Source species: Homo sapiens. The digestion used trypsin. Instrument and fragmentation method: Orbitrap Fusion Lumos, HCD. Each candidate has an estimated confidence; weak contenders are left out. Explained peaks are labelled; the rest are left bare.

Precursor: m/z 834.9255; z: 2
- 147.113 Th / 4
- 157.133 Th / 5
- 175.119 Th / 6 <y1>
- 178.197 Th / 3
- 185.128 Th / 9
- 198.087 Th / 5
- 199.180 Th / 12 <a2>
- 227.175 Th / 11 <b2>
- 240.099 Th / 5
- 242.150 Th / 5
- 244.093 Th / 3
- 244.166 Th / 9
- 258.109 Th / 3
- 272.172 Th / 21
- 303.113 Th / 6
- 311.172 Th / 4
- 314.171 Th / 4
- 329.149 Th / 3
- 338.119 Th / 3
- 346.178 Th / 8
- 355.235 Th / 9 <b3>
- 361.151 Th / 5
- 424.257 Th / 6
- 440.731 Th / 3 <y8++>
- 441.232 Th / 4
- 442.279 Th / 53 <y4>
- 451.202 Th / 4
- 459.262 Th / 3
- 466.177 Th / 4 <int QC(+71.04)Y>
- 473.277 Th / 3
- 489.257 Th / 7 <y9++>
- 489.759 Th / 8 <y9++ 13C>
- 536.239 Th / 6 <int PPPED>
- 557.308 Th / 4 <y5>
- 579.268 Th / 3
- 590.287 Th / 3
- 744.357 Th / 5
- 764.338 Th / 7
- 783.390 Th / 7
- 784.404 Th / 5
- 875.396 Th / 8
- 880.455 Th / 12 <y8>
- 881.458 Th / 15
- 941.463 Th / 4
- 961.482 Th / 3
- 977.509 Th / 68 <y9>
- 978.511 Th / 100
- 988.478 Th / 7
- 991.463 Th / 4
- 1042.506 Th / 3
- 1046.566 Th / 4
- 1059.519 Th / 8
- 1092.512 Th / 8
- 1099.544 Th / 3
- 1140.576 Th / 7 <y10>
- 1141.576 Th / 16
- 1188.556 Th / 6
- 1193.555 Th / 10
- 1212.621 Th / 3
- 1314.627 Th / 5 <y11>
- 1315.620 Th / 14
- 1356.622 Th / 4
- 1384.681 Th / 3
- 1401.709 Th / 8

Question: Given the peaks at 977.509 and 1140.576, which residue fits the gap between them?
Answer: The separation is 163.067, consistent with tyrosine (Y) at residue mass 163.063.

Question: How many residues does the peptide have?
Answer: The peptide has 14 residues.

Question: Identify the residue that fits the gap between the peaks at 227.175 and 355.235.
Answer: Here the gap is 128.060, a match for glutamine (Q) with its residue mass of 128.059.

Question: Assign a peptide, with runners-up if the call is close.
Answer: {"LLQC(+71.04)YPPPEDPAVR": "very likely"}

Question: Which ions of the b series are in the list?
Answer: b2 and b3.